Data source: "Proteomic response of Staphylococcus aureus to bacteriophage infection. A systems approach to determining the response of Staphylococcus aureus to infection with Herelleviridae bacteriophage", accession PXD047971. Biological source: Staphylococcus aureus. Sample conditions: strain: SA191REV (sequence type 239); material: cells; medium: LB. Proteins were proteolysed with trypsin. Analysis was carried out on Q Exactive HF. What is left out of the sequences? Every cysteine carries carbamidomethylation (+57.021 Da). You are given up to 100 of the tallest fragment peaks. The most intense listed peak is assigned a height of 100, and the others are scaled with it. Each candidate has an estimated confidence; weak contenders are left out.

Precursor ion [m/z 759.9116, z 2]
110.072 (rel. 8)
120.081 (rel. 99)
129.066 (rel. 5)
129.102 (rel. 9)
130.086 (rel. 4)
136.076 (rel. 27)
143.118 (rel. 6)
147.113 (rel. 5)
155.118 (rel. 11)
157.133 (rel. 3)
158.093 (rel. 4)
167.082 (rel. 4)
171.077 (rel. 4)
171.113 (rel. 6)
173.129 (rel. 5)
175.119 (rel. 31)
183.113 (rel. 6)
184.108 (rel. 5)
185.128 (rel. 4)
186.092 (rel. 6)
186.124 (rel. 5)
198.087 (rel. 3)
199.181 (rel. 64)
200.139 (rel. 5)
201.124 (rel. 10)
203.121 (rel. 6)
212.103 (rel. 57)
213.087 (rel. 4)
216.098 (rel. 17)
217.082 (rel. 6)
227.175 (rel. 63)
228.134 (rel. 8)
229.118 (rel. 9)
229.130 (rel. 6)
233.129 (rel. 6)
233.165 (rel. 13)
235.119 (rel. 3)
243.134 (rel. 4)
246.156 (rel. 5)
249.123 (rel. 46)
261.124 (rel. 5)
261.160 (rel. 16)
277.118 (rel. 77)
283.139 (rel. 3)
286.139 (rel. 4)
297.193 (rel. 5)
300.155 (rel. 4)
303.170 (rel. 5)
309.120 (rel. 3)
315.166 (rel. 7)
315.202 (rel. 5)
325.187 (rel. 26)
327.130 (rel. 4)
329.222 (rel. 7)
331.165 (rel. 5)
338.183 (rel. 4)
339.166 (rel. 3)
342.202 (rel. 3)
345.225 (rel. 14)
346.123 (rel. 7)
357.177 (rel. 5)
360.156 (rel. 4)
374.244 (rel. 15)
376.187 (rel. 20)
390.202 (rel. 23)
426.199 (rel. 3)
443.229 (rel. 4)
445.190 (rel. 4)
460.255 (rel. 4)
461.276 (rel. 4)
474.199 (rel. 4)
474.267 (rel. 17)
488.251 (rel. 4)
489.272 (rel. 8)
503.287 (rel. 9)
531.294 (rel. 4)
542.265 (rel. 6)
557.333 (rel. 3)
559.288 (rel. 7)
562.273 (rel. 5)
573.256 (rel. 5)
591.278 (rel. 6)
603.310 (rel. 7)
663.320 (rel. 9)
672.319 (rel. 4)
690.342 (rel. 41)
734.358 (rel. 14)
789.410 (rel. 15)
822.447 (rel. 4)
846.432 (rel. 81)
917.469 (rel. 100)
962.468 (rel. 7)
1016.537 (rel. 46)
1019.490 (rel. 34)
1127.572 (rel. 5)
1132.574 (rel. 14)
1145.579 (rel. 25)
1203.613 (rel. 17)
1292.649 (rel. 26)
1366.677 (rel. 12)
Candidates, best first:
  ILFEVAGVSEEVAR | secure
Mods: none
Molecular formula: C68H111N17O22
Mass error: -0.2 ppm
Intensity explained: 67%
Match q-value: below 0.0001
Taxon: Staphylococcus aureus
Measured neutral mass: 1517.809 Da
Order not fixed by the main ion series: none
Ion assignments: 120.081 = Imm-F, 129.066 = internal AG, 143.118 = internal VA-CO, 158.093 = y1-NH3+, 171.113 = internal VA, 175.119 = y1+, 199.181 = a2+, 201.124 = internal EV-CO, 217.082 = internal SE, 227.175 = b2+, 228.134 = internal VAG, 229.118 = internal EV, 229.130 = y2-NH3+, 233.165 = internal LF-CO, 246.156 = y2+, 249.123 = internal FE-CO, 261.160 = internal LF, 277.118 = internal FE, 300.155 = internal EVA, 315.166 = internal AGVS, 345.225 = y3+, 346.123 = internal SEE, 357.177 = internal EVAG, 374.244 = b3+, 376.187 = internal FEV, 390.202 = internal LFE, 445.190 = internal VSEE, 474.267 = y4+, 489.272 = internal LFEV, 503.287 = b4+, 603.310 = y5+, 690.342 = y6+, 789.410 = y7+, 846.432 = y8+, 917.469 = y9+, 1016.537 = y10+, 1127.572 = y11-H2O+, 1145.579 = y11+, 1292.649 = y12+